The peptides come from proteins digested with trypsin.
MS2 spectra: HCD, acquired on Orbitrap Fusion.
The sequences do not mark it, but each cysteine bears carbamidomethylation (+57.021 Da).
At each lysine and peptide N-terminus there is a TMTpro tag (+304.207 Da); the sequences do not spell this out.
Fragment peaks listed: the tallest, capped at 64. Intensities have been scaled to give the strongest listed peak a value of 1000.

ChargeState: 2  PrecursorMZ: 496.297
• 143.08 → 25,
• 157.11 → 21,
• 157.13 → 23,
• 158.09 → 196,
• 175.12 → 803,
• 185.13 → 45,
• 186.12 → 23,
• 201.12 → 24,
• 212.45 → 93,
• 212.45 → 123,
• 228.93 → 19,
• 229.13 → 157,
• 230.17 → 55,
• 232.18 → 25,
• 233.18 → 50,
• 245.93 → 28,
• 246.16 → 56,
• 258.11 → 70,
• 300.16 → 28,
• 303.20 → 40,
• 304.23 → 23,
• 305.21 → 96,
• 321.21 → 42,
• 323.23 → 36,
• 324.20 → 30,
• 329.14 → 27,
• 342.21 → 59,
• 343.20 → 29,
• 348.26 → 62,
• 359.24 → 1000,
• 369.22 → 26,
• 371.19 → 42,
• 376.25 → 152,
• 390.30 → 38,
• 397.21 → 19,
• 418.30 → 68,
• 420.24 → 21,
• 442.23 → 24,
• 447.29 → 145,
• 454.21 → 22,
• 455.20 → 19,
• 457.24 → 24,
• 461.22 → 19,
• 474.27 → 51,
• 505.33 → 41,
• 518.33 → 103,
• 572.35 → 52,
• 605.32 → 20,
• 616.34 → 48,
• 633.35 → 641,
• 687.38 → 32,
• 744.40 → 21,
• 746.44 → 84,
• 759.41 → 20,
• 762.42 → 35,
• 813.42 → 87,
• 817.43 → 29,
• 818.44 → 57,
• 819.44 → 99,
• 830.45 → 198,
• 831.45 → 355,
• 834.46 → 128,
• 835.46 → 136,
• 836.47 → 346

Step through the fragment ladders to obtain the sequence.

In neutral form, the 2+ precursor at m/z 496.297 has a mass of 990.579 Da.

y-ion series, C-terminus onward, starting at 19.018 (water plus a proton):
y1 175.12: +156.10 = R
y2 246.16: +71.04 = A
y3 359.24: +113.08 = L/I
y4 474.27: +115.03 = D
y6 616.34: +142.07 = maybe A + A
How far from the last y ion to MH+? 375.25 = A with the terminal +304.21

b ions read from the N-terminal end; the starting point is a proton (1.007):
b1 376.25: +375.24 = A with the terminal +304.21
b2 447.29: +71.04 = A
b3 518.33: +71.04 = A
b4 633.35: +115.02 = D
b5 746.44: +113.09 = L/I
Delta (MH+ - H2O - last b): 227.14 = a gap (could be A + R, or L/I + N, or Q + V, in either order)

The peptide matched here is AAADIAR; its mass is calculated as 990.578 Da. Caveat: nothing in these steps tells L from I.

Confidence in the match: 0.98
Matched peaks: 359.24 [y3]; 175.12 [y1]; 633.35 [b4]; 158.09 [y1-NH3]; 229.13 [y2-NH3]; 376.25 [b1]; 447.29 [b2]; 518.33 [b3]; 305.21 [intact tag]; 746.44 [b5]; 258.11 [internal AAD]; 348.26 [a1]; 342.21 [y3-NH3]; 246.16 [y2]; 474.27 [y4]; 616.34 [y6]; 185.13 [internal IA]; 371.19 [internal AADI]; 300.16 [internal ADI]; 143.08 [internal AA]; 457.24 [y4-NH3]; 157.13 [internal IA-CO]; 157.11 [y1-H2O]